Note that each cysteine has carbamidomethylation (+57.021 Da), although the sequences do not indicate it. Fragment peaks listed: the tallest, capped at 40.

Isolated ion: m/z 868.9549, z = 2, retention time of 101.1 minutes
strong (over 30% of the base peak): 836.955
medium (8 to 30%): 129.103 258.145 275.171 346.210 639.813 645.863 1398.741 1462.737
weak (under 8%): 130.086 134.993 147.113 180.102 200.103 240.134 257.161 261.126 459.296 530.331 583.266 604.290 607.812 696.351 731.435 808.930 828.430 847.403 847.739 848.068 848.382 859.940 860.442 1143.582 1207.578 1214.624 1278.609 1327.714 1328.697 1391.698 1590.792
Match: IM(+15.99)ADIRAQYEALAQK [99%]
Calculated mass: 1735.8927 Da
Precursor mass error: +1.5 ppm
Matched intensity: 84%
Backbone bonds with an ion: 7 of 14
From protein: Keratin, type I cytoskeletal 18 (Krt18, P05784)
Organism: Mus musculus
Neutral mass: 1735.895 Da
Order not fixed by the main ion series: I1-M2, A3-D4, I5-E10
Peak annotations:
ion	m/z
y1-H2O	129.103
y1-NH3	130.086
y1	147.113
internal-AQ	200.103
y2-H2O	257.161
y2-NH3	258.145
b2	261.126
y2	275.171
y3	346.210
y4	459.296
y5	530.331
b10(2+)	604.290
b11(2+)	639.813
y11(2+)	645.863
b12(2+)	696.351
prec-CH4SO(2+)	836.955
prec-H2O(2+)	859.940
prec-NH3(2+)	860.442
b10-CH4SO	1143.582
b10	1207.578
b11-CH4SO	1214.624
b11	1278.609
b12	1391.698
b13-CH4SO	1398.741
b13	1462.737
b14	1590.792

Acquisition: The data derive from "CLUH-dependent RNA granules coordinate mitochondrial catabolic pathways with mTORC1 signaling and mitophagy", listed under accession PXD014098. The biological source of the sample is Mus musculus. Sample conditions: material: primary hepatocytes; genotype: liver-specific Cluh knockout. Protein digestion was performed with trypsin. Precursors were fragmented using HCD; instrument: Q Exactive.